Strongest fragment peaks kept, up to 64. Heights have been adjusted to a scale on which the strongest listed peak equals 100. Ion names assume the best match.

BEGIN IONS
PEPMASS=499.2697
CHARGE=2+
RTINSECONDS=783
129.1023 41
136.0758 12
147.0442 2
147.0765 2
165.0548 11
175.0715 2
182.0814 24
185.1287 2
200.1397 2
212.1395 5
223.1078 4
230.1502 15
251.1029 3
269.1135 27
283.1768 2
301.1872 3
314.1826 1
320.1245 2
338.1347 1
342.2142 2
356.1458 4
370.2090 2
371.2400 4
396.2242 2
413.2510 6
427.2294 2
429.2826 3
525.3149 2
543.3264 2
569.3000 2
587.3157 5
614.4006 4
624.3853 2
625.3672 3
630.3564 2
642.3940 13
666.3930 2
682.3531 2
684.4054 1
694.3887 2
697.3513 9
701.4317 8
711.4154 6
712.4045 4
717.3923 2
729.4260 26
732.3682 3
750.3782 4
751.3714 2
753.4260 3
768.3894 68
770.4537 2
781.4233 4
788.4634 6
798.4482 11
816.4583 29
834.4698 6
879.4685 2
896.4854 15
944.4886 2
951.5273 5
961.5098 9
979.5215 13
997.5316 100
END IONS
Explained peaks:
immonium Y: 136.0758
internal SS-CO: 147.0765
internal SS: 175.0715
y1: 182.0814
internal KA: 200.1397
b2-H2O: 212.1395
b2: 230.1502
y2-H2O: 251.1029
y2: 269.1135
b3-H2O: 283.1768
b3: 301.1872
internal AKN: 314.1826
y3-H2O: 338.1347
internal KNV: 342.2142
y3: 356.1458
internal AKNV: 413.2510
b4: 429.2826
b5-H2O: 525.3149
b5: 543.3264
a6: 614.4006
b6-H2O: 624.3853
b6-NH3: 625.3672
b6: 642.3940
y6: 697.3513
a7: 701.4317
b7-H2O: 711.4154
b7-NH3: 712.4045
b7: 729.4260
y7-H2O: 750.3782
y7: 768.3894
a8: 788.4634
b8-H2O: 798.4482
b8: 816.4583
y8: 896.4854
precursor: 997.5316
Sequence: TKAKNVSSY
Confidence: 99%
Modifications: none; Precursor mass error: +0.8 ppm; Explained intensity: 75%; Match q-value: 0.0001; From protein: Protein kinase C and casein kinase substrate in neurons protein 2 (PACSIN2, Q9UNF0); Residues: 380-388; Protein's organism: Homo sapiens; Neutral mass: 996.525 Da; Residues whose order the peaks leave open: none

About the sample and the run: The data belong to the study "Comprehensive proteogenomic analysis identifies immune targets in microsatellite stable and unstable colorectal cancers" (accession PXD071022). This sample is of Homo sapiens origin. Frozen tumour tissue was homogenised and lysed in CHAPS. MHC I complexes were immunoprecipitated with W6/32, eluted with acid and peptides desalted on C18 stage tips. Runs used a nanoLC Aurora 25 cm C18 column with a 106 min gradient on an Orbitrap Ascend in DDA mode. Sample conditions: material: primary tumor tissue (colon); clinical group: colorectal adenocarcinoma; extract: HLA class I peptides (W6/32 immunoprecipitation). No digest: the peptides were measured without adding a protease. Analysis was carried out on Orbitrap Ascend.